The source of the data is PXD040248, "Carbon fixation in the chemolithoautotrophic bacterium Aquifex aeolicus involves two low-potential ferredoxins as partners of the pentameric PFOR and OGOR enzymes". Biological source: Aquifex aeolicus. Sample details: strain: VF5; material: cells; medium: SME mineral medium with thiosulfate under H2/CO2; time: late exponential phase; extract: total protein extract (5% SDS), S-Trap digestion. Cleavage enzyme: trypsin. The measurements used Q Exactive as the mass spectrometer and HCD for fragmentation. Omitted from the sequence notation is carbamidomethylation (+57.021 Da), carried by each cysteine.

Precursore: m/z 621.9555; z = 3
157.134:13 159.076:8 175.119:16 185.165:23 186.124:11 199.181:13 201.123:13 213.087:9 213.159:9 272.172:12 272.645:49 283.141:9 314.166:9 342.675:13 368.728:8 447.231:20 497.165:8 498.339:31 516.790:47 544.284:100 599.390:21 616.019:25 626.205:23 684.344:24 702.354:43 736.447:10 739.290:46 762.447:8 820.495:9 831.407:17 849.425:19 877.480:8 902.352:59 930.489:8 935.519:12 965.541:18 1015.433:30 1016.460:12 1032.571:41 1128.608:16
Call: DDEHELYLFGTPGQSR
ID confidence: confident
Elemental formula: C81H118N22O29
Mass error: +0.6 ppm
Explained intensity: 54%
Backbone bonds with an ion: 9 of 15
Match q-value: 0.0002
From protein: GTP-binding protein (aq_1844, O67698)
Measured neutral mass: 1862.845 Da
Specificity: one end was not made by the enzyme
Ion assignments:
| m/z | ion |
|---|---|
| 159.076 | int. GT |
| 175.119 | y1 |
| 272.645 | y5++ |
| 283.141 | int. PGQ |
| 314.166 | y6-H2O++ |
| 342.675 | y7-H2O++ |
| 447.231 | y4 |
| 497.165 | b4 |
| 544.284 | y5 |
| 626.205 | b5 |
| 702.354 | y7 |
| 739.290 | b6 |
| 831.407 | y8-H2O |
| 849.425 | y8 |
| 902.352 | b7 |
| 1015.433 | b8 |